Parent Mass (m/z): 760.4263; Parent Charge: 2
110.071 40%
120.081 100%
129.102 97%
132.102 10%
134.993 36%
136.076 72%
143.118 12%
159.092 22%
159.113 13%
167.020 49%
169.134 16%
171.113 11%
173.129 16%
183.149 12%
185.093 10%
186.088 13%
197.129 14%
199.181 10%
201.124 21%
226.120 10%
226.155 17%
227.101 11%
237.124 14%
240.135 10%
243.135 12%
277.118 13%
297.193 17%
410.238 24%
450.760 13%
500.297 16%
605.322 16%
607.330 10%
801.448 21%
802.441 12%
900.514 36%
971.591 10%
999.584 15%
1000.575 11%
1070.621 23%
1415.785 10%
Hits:
1. RMFGIPVVVAVNAF, probable, 90%
Theoretical neutral mass: 1518.8381 Da
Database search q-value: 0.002
Protein match: C-1-tetrahydrofolate synthase, cytoplasmic (MTHFD1, P11586)
Species: Homo sapiens
Stretches of unproven order: R1-I5, P6-V7, V11-N12, A13-F14
Ion assignments:
120.081	imm. F
237.124	y2
450.760	b8^2+
500.297	b9^2+
605.322	b5
801.448	b7
900.514	b8
971.591	a9
999.584	b9
1070.621	b10

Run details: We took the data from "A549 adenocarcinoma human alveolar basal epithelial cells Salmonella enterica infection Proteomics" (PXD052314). Organisms in this study: Escherichia coli and Homo sapiens. The peptides were analyzed without enzymatic digestion. The mass spectrometer used was Orbitrap Exploris 480, with HCD as the fragmentation method.